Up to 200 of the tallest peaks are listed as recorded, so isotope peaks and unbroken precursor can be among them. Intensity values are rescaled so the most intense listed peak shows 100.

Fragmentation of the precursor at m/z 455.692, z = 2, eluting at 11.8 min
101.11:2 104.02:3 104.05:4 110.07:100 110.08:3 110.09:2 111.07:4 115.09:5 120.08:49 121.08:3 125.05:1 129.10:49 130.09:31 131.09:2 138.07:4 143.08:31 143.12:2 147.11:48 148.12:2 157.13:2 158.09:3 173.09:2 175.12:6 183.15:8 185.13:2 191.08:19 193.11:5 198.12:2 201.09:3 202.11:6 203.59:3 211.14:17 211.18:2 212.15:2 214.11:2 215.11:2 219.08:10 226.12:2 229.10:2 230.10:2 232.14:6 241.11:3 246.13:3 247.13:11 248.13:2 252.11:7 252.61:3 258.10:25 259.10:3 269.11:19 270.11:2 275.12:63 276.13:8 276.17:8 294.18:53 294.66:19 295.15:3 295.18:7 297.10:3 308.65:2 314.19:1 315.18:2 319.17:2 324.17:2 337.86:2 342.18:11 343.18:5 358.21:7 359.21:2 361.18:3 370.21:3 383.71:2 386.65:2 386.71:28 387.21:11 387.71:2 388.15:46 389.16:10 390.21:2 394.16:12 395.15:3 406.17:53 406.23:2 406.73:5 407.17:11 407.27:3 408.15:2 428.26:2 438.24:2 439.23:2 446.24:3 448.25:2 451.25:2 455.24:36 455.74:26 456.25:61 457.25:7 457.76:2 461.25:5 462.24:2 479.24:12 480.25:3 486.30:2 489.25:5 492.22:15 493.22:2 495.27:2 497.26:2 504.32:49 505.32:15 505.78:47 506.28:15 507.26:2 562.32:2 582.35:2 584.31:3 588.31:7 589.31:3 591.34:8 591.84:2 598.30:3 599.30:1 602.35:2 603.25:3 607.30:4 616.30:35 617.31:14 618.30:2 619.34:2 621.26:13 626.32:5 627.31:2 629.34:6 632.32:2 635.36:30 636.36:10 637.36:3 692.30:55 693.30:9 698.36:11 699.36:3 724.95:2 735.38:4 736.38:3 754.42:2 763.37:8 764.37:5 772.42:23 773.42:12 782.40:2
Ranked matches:
* SMAEMEGR, 90%
Formula: C34H59N11O14S2 | Calculated mass: 909.3684 Da
Fragment ions: 104.05 imm M, 158.09 y1-NH3, 175.12 y1, 191.08 a2, 215.11 y2-NH3, 219.08 b2, 232.14 y2, 361.18 y3, 492.22 y4, 493.22 y4 isotope, 621.26 y5, 692.30 y6, 693.30 y6 isotope
Likely interfering peptide: HHMPIFK (2+, m/z 455.24): 147.11 y1, 275.12 b2, 294.18 y2, 406.17 b3, 407.27 y3, 504.32 y4, 616.30 b5, 635.36 y5, 763.37 b6, 772.42 y6

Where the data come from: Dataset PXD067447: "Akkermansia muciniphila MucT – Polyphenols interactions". The material is from Akkermansia muciniphila ATCC BAA-835. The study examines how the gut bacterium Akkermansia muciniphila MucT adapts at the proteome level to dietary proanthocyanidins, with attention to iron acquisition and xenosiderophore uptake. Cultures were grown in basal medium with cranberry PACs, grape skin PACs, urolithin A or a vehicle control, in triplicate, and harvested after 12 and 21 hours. Experimental condition: strain: MucT (ATCC BAA-835); material: cells; medium: basal medium; treatment: vehicle control; time: 12 h. The digest was prepared with trypsin. Mass spectrometer: Orbitrap Exploris 480. Fragmentation method: HCD.